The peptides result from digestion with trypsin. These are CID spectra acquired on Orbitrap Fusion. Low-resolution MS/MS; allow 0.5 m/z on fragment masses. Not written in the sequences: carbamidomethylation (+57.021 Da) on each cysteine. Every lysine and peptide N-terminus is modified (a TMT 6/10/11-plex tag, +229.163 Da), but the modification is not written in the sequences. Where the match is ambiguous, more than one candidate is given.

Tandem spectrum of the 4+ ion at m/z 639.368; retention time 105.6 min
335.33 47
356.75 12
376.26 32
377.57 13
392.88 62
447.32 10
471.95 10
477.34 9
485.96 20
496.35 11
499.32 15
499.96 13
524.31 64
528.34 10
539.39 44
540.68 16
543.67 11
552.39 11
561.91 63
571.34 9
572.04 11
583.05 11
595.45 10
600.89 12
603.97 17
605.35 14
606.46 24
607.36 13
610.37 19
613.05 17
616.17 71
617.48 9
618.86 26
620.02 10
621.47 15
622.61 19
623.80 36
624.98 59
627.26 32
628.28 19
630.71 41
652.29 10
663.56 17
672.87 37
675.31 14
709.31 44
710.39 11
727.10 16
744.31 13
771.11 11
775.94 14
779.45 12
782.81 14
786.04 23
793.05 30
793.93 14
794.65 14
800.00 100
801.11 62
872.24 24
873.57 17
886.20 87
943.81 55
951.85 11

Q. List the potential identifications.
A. ARPDDGELKELYGLYK
How sure: 0.99
Other possibilities: none

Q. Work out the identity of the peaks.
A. y11++ at 886.20 | b12+++ at 616.17 | b11+++ at 561.91 | b5++ at 392.88 | y12++ at 943.81 | b4++ at 335.33 | y4 at 709.31 | y2 at 539.39 | b14+++ at 672.87 | y1 at 376.26 | y9++ at 793.05 | y4 M+1 at 710.39 | y3 at 652.29